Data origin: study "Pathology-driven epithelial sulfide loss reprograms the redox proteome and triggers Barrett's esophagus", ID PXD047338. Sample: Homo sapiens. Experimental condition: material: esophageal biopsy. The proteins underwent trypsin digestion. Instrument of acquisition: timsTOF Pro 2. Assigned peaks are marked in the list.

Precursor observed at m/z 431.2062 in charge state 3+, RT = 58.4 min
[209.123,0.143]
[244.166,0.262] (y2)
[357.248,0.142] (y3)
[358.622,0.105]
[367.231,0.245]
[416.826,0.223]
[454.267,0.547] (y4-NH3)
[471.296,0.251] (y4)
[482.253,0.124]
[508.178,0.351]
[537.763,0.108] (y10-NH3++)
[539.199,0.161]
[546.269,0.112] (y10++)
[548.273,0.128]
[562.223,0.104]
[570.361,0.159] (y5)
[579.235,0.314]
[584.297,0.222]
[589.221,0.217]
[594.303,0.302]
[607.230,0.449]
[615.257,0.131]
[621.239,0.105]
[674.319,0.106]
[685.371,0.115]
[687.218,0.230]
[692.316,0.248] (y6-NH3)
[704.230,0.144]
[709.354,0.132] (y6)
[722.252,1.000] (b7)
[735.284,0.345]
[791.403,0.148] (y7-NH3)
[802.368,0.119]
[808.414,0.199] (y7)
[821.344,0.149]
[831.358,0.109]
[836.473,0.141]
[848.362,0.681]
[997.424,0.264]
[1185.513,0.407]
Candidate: AEGPEVDVNLPK with an aluminium ion in place of three protons (+23.958 Da); the site is not settled (probable)
Taxon: Homo sapiens
Neutral mass: 1290.597 Da